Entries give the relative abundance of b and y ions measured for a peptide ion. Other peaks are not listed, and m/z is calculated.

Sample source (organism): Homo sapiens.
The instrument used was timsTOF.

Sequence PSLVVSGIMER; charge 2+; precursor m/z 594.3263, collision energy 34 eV
[
Mz = 298.176, height = 41, label = b3+
Mz = 397.245, height = 67, label = b4+
Mz = 692.340, height = 81, label = y6+
Mz = 791.408, height = 100, label = y7+
Mz = 890.476, height = 91, label = y8+
Mz = 1003.560, height = 51, label = y9+
Mz = 1090.593, height = 69, label = y10+
]

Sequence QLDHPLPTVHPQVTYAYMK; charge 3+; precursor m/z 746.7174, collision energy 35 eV
[
Mz = 494.236, height = 59, label = b4+
Mz = 512.254, height = 100, label = y4+
Mz = 591.289, height = 62, label = b5+
Mz = 704.373, height = 28, label = b6+
Mz = 767.890, height = 70, label = y13++
Mz = 776.365, height = 65, label = y6+
Mz = 863.949, height = 80, label = b15++
Mz = 872.958, height = 54, label = y15++
Mz = 1001.541, height = 44, label = b9+
Mz = 1100.545, height = 37, label = y9+
]

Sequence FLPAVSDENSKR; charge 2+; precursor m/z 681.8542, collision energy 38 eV
[
Mz = 261.160, height = 19, label = b2+
Mz = 358.213, height = 31, label = b3+
Mz = 390.246, height = 14, label = y3+
Mz = 429.250, height = 20, label = b4+
Mz = 504.289, height = 16, label = y4+
Mz = 528.318, height = 20, label = b5+
Mz = 633.331, height = 13, label = y5+
Mz = 748.358, height = 34, label = y6+
Mz = 835.390, height = 100, label = y7+
Mz = 934.459, height = 27, label = y8+
Mz = 1005.496, height = 42, label = y9+
Mz = 1102.549, height = 26, label = y10+
Mz = 1215.633, height = 11, label = y11+
]

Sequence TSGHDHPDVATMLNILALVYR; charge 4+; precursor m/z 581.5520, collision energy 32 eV
[
Mz = 424.170, height = 32, label = b8++
Mz = 437.251, height = 7, label = y3+
Mz = 473.704, height = 53, label = b9++
Mz = 509.223, height = 28, label = b10++
Mz = 550.335, height = 24, label = y4+
Mz = 559.747, height = 35, label = b11++
Mz = 621.372, height = 100, label = y5+
Mz = 625.267, height = 29, label = b12++
Mz = 635.253, height = 29, label = b6+
Mz = 681.809, height = 20, label = b13++
Mz = 734.456, height = 73, label = y6+
Mz = 738.830, height = 30, label = b14++
Mz = 847.333, height = 18, label = b8+
Mz = 847.540, height = 17, label = y7+
Mz = 946.401, height = 13, label = b9+
Mz = 961.583, height = 24, label = y8+
Mz = 1017.438, height = 21, label = b10+
Mz = 1118.486, height = 3, label = b11+
Mz = 1476.654, height = 12, label = b14+
]

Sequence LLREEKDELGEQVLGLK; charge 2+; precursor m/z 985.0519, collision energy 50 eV
[
Mz = 317.218, height = 50, label = y3+
Mz = 383.277, height = 64, label = b3+
Mz = 430.302, height = 100, label = y4+
Mz = 529.371, height = 48, label = y5+
Mz = 641.362, height = 51, label = b5+
Mz = 769.457, height = 49, label = b6+
Mz = 884.484, height = 27, label = b7+
Mz = 956.578, height = 62, label = y9+
Mz = 1013.526, height = 100, label = b8+
Mz = 1085.620, height = 45, label = y10+
Mz = 1126.610, height = 27, label = b9+
Mz = 1328.742, height = 69, label = y12+
]